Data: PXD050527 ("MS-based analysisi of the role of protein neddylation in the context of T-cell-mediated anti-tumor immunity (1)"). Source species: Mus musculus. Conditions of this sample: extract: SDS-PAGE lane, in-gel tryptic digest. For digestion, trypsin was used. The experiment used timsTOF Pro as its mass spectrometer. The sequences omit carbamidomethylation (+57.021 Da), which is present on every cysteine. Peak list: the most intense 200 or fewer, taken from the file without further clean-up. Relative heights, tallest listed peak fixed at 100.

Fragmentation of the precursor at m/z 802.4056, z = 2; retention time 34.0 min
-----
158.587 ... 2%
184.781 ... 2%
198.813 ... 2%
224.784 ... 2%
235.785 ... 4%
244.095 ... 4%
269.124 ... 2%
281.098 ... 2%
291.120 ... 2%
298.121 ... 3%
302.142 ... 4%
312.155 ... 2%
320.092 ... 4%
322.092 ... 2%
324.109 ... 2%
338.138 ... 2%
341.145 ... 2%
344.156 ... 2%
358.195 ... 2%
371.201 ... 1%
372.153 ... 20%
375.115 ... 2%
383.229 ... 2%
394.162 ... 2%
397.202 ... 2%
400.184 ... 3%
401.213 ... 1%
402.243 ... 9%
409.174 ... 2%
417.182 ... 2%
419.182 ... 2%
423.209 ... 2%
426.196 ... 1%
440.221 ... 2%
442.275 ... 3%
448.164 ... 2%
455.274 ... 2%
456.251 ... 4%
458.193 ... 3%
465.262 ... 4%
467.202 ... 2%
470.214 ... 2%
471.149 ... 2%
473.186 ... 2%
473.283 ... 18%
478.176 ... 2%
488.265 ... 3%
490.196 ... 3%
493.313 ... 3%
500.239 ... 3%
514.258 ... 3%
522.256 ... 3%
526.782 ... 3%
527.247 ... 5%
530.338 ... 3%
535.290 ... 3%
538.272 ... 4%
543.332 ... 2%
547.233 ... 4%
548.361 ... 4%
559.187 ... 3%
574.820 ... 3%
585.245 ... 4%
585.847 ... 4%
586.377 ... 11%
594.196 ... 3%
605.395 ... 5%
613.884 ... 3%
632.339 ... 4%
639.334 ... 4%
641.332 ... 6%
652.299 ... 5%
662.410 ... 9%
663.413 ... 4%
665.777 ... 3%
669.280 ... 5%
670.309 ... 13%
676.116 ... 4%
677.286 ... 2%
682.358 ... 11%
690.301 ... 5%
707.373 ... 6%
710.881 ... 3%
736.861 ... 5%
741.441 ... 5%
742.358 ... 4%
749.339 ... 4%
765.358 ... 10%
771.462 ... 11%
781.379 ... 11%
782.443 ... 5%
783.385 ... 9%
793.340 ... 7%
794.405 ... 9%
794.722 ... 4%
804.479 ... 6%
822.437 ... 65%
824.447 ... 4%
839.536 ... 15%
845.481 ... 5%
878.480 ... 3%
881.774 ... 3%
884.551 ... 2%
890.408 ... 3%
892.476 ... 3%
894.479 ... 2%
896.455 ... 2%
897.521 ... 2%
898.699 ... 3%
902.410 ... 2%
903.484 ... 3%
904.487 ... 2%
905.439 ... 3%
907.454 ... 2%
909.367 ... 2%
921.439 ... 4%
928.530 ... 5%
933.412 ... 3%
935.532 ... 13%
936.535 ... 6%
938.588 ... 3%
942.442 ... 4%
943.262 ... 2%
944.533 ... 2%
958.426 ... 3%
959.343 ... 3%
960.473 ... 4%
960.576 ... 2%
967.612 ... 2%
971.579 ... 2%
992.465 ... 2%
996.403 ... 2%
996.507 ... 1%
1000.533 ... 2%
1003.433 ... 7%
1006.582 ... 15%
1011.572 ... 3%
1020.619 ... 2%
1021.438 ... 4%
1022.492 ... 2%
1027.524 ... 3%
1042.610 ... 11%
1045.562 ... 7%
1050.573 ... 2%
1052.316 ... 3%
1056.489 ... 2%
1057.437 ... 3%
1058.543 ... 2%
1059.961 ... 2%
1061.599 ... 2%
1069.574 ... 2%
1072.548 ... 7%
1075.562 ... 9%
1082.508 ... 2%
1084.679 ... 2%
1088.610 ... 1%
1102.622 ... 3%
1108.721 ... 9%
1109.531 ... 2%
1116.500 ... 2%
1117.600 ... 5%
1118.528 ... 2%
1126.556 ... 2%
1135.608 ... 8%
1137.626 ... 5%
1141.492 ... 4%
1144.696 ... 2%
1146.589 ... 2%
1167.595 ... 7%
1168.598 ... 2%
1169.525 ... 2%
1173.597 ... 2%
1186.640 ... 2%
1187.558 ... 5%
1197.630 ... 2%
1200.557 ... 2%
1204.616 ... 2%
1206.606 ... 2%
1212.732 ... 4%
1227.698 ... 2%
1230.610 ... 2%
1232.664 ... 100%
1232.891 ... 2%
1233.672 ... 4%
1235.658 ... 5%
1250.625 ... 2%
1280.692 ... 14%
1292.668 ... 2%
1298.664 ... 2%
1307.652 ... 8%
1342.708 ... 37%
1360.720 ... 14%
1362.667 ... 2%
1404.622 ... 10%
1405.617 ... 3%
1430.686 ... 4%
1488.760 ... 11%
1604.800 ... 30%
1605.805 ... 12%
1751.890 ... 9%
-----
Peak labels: 548.361 (y4) | 605.395 (y5) | 662.410 (y6) | 822.437 (y7) | 935.532 (y8) | 1135.608 (y10) | 1232.664 (y11) | 1360.720 (y12) | 1488.760 (y13) | 244.095 (b2) | 372.153 (b3) | 669.280 (b6) | 1117.600 (y10-18) | 1342.708 (y12-18) | 765.358 (b7-17) | 344.156 (a3) | 663.413 (y6 M+1) | 936.535 (y8 M+1) | 1233.672 (y11 M+1)
Proposed peptides:
1) DQQPEAICGGFLIR, very strong
Modifications: only the fixed ones
Precursor mass error: +8.9 ppm
Bond coverage: 9 of 13
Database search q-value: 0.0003
Protein: Granzyme B(G,H) (Gzmb, P04187)
Protein positions: 42-55
Taxon: Mus musculus
Measured neutral mass: 1602.797 Da
Order taken from the database: E5-A6, F11-R14